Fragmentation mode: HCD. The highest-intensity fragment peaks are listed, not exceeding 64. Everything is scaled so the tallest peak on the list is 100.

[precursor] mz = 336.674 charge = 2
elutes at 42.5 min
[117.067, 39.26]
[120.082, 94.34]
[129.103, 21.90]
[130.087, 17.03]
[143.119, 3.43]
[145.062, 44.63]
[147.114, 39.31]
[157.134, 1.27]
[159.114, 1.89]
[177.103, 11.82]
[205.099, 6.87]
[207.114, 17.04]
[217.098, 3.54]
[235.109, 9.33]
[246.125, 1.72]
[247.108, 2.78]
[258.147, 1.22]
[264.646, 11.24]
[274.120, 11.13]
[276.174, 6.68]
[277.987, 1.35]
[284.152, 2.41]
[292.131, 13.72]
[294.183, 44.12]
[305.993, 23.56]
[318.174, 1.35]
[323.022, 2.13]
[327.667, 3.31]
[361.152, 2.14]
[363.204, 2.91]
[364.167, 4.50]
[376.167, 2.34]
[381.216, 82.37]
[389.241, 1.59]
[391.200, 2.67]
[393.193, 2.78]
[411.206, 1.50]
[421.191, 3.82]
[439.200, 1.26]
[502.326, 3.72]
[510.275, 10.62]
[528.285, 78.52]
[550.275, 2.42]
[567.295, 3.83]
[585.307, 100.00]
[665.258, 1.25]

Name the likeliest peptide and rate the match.
SGFSFK, firm

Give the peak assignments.
117.07 [a2], 120.08 [F immonium], 129.10 [y1-18], 130.09 [y1-17], 145.06 [b2], 147.11 [y1], 177.10 [int(GF-28)], 205.10 [int(GF)], 207.11 [int(FS-28)], 217.10 [int(FS-18)], 235.11 [int(FS)], 264.65 [y4^2+], 274.12 [b3-18], 276.17 [y2-18], 284.15 [y5-18^2+], 292.13 [b3], 294.18 [y2], 327.67 [precursor-18^2+], 361.15 [b4-18], 363.20 [y3-18], 381.22 [y3], 439.20 [int(GFSF)], 510.28 [y4-18], 528.29 [y4], 567.30 [y5-18], 585.31 [y5]

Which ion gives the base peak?
m/z 585.307 is identified as y5, representing the last 5 residues (GFSFK), charge 1+.